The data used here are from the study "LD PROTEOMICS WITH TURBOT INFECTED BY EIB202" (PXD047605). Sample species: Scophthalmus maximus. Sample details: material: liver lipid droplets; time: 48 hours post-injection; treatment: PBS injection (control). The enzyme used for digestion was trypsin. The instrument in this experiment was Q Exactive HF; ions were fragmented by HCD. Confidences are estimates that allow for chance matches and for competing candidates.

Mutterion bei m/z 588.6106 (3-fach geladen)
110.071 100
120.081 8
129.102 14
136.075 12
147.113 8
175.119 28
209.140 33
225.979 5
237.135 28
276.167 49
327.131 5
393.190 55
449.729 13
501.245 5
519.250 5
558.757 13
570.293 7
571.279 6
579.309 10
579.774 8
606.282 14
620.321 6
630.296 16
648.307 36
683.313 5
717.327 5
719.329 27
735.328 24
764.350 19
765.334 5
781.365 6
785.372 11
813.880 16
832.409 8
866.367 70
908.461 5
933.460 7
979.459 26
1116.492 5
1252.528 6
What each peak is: {"110.071": "Imm-H", "120.081": "Imm-F", "136.075": "Imm-Y", "175.119": "y1", "209.140": "a2", "237.135": "b2", "276.167": "y2", "393.190": "b6++", "449.729": "b7++", "501.245": "b4", "519.250": "y4", "558.757": "y9++", "579.774": "b9++", "606.282": "y5", "620.321": "a5", "630.296": "b5-H2O", "648.307": "b5", "735.328": "y6", "764.350": "y12++", "785.372": "b6", "813.880": "y13++", "866.367": "y7", "979.459": "y8"}
Peptide: HVYTFHIMESQDTR, probability 99%
Modifications: none | Calculated monoisotopic mass: 1762.8097 Da | Intensity explained: 82% | Cleavages seen: 11 of 13 | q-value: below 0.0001 | Neutral mass: 1762.810 Da